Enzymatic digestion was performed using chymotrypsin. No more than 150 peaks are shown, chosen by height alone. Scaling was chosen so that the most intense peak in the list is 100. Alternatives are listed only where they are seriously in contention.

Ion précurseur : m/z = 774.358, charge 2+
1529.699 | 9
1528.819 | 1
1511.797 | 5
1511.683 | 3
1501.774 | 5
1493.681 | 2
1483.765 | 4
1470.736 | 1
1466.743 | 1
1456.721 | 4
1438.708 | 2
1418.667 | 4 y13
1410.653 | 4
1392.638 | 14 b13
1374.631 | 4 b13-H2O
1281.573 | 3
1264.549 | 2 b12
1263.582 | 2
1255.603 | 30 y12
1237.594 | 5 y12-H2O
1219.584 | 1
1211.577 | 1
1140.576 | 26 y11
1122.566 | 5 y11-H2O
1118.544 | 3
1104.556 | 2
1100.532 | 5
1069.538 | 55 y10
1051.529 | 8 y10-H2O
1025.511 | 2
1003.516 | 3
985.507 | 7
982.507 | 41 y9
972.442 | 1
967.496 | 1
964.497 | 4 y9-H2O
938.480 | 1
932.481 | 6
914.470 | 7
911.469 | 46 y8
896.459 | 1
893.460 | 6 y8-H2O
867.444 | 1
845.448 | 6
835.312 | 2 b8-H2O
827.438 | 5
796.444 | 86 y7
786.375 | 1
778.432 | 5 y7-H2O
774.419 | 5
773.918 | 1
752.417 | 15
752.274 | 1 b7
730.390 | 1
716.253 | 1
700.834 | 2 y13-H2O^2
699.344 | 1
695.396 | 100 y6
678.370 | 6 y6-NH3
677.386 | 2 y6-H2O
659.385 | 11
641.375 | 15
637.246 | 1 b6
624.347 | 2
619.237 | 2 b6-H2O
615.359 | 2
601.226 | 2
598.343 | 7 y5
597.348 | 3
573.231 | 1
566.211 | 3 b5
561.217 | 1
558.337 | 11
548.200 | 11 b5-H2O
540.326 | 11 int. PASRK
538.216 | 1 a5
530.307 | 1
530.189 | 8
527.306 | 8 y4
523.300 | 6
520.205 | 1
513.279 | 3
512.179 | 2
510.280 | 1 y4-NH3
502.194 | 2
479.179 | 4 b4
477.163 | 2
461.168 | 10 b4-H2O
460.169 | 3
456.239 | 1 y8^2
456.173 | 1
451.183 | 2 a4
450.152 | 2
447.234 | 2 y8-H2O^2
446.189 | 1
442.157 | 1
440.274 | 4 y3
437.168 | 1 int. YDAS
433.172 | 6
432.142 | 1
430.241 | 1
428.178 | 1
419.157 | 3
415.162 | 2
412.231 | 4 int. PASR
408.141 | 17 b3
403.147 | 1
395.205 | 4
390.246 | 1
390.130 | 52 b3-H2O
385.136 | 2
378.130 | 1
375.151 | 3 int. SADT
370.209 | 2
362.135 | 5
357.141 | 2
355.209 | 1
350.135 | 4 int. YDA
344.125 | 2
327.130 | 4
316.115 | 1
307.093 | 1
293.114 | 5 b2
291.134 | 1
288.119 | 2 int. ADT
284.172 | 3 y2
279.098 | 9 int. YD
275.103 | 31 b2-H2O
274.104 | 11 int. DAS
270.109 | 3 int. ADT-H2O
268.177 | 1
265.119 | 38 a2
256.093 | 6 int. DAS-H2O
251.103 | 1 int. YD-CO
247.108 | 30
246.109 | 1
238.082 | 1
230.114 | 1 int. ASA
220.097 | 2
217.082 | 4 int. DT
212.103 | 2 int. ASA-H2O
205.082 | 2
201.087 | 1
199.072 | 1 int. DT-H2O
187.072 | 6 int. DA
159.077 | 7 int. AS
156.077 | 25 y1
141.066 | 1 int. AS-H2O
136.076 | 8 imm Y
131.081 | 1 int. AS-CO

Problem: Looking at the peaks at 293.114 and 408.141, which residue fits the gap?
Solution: The separation is 115.027, consistent with aspartate (D) at residue mass 115.027.

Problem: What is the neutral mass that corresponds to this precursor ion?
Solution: Neutral mass = 2 × (m/z − 1.00728) = 1546.701 Da.

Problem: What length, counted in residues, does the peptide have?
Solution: The peptide has 14 residues.

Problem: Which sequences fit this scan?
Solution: EYDASADTPASRKH
Certainty: very high, 99%

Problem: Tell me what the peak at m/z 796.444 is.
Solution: The annotation at m/z 796.444 is y7, which stands for the last 7 residues (TPASRKH), charge 1+.